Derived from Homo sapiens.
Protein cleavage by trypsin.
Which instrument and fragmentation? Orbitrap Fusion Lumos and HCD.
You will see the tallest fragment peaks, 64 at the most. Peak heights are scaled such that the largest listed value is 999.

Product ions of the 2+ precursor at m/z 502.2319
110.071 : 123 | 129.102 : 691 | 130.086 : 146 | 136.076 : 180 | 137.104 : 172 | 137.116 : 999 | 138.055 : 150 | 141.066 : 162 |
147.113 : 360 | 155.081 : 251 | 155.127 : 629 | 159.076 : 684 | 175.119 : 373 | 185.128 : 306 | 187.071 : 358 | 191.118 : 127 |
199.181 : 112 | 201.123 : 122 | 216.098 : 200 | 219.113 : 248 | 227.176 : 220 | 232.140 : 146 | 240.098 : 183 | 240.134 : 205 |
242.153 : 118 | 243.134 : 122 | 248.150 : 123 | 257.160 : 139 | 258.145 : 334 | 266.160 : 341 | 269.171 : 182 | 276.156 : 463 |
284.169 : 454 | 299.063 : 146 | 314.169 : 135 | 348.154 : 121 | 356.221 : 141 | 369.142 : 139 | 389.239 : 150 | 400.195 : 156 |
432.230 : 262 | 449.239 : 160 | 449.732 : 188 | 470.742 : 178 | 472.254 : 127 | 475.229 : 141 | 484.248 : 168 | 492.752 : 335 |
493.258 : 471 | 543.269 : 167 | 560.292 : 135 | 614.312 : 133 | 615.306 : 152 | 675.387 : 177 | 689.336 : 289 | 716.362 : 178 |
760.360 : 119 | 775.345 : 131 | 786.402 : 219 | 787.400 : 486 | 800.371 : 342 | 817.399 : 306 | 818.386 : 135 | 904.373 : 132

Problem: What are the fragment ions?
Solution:
y1 +K(+8) 155.127
y2 +N 269.171
y3 +Y 432.230
y4 +Q 560.292
y5 +E 689.336
y6 +Q 817.399
b2 +DA 187.071
y1-H2O 137.116
y4-NH3 543.269
y6-NH3 800.371
y6-H2O^2 400.195
a2 159.076
Y immonium 136.076

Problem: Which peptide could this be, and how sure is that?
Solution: DAQEQYNK(+8), high

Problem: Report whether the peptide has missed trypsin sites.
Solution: Missed sites: 0.